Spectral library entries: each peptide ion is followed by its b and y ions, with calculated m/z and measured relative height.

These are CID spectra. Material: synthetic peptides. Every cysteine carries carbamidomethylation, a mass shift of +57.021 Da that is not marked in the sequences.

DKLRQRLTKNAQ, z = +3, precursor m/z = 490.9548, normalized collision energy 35
147.076	7	y1
218.114	4	y2
244.129	1	b2
257.161	1	b4++
281.153	1	y5++
321.190	1	b5++
332.156	1	y3
357.213	1	b3
399.241	7	b6++
415.746	2	y7++
455.783	15	b7++
479.775	74	y8++
506.307	2	b8++
513.314	5	b4
557.826	2	y9++
561.299	7	y5
570.354	15	b9++
614.368	7	y10++
627.375	17	b10++
641.373	6	b5
662.894	100	b11++
674.383	9	y6
678.415	1	y11++
797.474	1	b6
830.484	1	y7
910.558	1	b7
958.543	1	y8
1011.606	1	b8
1139.701	1	b9

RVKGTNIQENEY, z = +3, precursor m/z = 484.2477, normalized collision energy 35
182.081	10	y1
221.150	1	b4++
256.177	1	b2
271.674	1	b5++
311.124	1	y2
328.696	1	b6++
384.272	1	b3
385.238	2	b7++
425.167	1	y3
441.293	1	b4
449.267	8	b8++
513.788	4	b9++
542.341	1	b5
554.209	1	y4
570.810	9	b10++
598.283	1	y10++
635.331	100	b11++
656.384	1	b6
682.268	1	y5
769.468	1	b7
795.352	1	y6
897.526	1	b8
909.395	1	y7

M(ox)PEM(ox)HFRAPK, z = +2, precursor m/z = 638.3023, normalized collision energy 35
244.166	24	y2
245.095	11	b2
315.203	12	y3
329.620	7	b5++
374.138	26	b3
378.219	4	y6++
403.154	1	b6++
451.737	23	y7++
471.304	29	y4
481.205	10	b7++
516.258	28	y8++
516.723	35	b8++
521.173	11	b4
564.785	21	y9++
565.250	45	b9++
618.372	37	y5
658.232	6	b5
755.431	30	y6
805.301	18	b6
902.466	100	y7
961.402	20	b7
1031.509	5	y8
1032.439	30	b8
1128.562	41	y9
1129.492	22	b9

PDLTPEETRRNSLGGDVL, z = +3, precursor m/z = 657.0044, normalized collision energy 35
213.087	8	b2
231.170	2	y2
326.171	5	b3
403.219	1	y4
427.219	5	b4
520.256	1	b9++
524.271	1	b5
543.804	3	y10++
573.324	1	y6
594.328	13	y11++
598.307	2	b10++
658.849	1	y12++
660.356	1	y7
698.844	1	b12++
723.371	2	y13++
755.386	3	b13++
771.897	94	y14++
774.399	2	y8
782.357	2	b7
812.408	3	b15++
822.421	48	y15++
869.921	48	b16++
878.963	100	y16++
883.404	1	b8
919.456	56	b17++
930.500	1	y9
936.477	62	y17++
1039.505	1	b9
1086.601	2	y10
1187.649	1	y11
1195.607	1	b10

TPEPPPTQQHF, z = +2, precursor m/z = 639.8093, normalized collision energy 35
199.108	9	b2
303.145	6	y2
328.150	26	b3
379.185	5	y6++
425.203	3	b4
427.711	49	y7++
431.204	4	y3
476.238	60	y8++
522.256	9	b5
540.759	10	y9++
557.270	26	b10++
559.262	7	y4
589.285	27	y10++
619.309	3	b6
660.310	2	y5
720.356	5	b7
757.363	16	y6
848.415	4	b8
854.416	32	y7
951.468	100	y8
976.473	8	b9
1080.511	5	y9
1113.532	1	b10

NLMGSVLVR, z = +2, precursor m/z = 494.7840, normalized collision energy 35
175.119	3	y1
228.134	31	b2
274.187	7	y2
287.190	1	y5++
315.700	1	y6++
359.175	27	b3
381.221	3	y7++
387.271	9	y3
416.196	4	b4
437.763	55	y8++
486.340	22	y4
503.228	1	b5
573.372	7	y5
602.297	3	b6
630.393	69	y6
715.381	3	b7
761.434	100	y7
814.449	3	b8
874.518	4	y8